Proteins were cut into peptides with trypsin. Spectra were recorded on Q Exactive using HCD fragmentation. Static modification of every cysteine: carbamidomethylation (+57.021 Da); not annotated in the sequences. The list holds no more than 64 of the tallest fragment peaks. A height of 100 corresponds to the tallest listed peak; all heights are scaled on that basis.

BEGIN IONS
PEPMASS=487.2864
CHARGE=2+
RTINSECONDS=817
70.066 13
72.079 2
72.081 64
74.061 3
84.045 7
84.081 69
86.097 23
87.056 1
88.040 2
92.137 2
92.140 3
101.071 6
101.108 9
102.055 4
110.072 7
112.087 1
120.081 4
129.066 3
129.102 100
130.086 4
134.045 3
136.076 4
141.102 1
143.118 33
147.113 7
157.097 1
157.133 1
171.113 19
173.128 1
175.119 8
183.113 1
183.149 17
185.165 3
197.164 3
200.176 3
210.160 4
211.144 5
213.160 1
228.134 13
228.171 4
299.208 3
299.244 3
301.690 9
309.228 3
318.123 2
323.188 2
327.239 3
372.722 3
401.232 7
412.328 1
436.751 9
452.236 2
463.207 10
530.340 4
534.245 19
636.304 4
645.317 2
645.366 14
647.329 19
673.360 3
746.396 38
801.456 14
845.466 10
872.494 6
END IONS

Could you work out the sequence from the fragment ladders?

The 2+ precursor ion, m/z 487.2864, has neutral mass 972.558 Da.

y series, read from the C-terminus, beginning at water plus a proton (19.018):
y1 175.119: +156.101 = R
y? 463.207: +288.088 = a gap consistent with C(+57.02) + Q
y? 534.245: +71.038 = A
y? 647.329: +113.084 = L/I
y? 746.396: +99.067 = V
y? 845.466: +99.070 = V
Intact peptide (MH+) less the final y ion: 128.10 = K

b ions in order from the N-terminus, measured from a proton (1.007):
b2 228.171: +227.164 = a gap consistent with K + V
b3 327.239: +99.068 = V

So far the sequence reads KVVLA[288.088]R, with masses in place of the unread parts. I and L are not distinguished.

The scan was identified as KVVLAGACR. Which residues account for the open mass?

288.088: GAC[+57.0215], 288.089 by calculation
Whole peptide: calculated 972.554 Da, measured 972.558.

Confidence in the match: high, 99%
Fragment assignments: 72.081 is imm(V); 84.081 is imm(K-NH3); 86.097 is imm(L/I); 101.108 is a1; 112.087 is imm(R-NH3); 175.119 is y1; 200.176 is a2; 210.160 is b2-H2O; 211.144 is b2-NH3; 228.171 is b2; 299.244 is a3; 309.228 is b3-H2O; 318.123 is y2-NH3; 327.239 is b3; 463.207 is y4; 534.245 is y5; 647.329 is y6; 746.396 is y7; 845.466 is y8